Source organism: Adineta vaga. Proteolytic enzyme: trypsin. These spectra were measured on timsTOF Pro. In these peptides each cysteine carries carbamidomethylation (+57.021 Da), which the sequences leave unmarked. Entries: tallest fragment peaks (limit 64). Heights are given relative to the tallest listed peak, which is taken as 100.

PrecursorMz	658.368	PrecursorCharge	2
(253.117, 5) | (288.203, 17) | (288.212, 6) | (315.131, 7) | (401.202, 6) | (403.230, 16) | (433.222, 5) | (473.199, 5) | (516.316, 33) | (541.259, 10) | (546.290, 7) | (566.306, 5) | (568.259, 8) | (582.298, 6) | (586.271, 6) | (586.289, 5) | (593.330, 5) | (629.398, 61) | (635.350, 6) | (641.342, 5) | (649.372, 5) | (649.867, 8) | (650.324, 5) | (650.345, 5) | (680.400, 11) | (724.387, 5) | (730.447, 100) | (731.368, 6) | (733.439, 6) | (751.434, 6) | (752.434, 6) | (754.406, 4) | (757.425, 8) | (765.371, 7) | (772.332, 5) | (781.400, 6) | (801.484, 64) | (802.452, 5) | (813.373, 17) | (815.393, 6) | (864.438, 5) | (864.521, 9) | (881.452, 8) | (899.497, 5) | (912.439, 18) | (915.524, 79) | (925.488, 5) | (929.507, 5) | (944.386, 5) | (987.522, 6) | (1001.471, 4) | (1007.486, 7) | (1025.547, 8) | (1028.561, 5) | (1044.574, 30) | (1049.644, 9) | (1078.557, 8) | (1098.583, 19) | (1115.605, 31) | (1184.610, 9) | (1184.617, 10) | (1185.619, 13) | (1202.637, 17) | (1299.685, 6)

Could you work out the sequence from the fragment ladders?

With a charge of 2+, the precursor at m/z 658.368 amounts to 1314.721 Da as a neutral molecule.

y ladder, read from the C-terminal end, beginning with water plus a proton (19.018):
y2 288.203: +269.185 = perhaps L/I + R (order unknown)
y3 403.230: +115.027 = D
y4 516.316: +113.086 = L/I
y5 629.398: +113.082 = L/I
y6 730.447: +101.049 = T
y7 801.484: +71.037 = A
y8 915.524: +114.040 = N
y9 1044.574: +129.050 = E
y10 1115.605: +71.031 = A
y11 1202.637: +87.032 = S
Delta mass, final y ion to intact peptide (MH+): 113.09 = L/I

b-ion series, N-terminus onward, starting at 1.007 (a proton):
b 401.202: +400.195 = residues not identified by this step
b 586.289: +185.087 = perhaps A + N, or G + Q (order unknown)

Reading, N- to C-terminus: LSAENATLLD[gap 269.185] (unresolved stretches are given as masses). Any L could be I.

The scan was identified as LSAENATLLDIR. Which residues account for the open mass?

Gap 269.185 -> IR (269.185)
Its calculated mass is 1314.714 Da, and the precursor gives 1314.721.

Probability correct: 99%
Labelled peaks:
288.203	y2
315.131	int AEN
401.202	b4
403.230	y3
516.316	y4
586.289	b6
629.398	y5
730.447	y6
801.484	y7
915.524	y8
1044.574	y9
1098.583	y10-17
1115.605	y10
1184.617	y11-18
1185.619	y11-17
1202.637	y11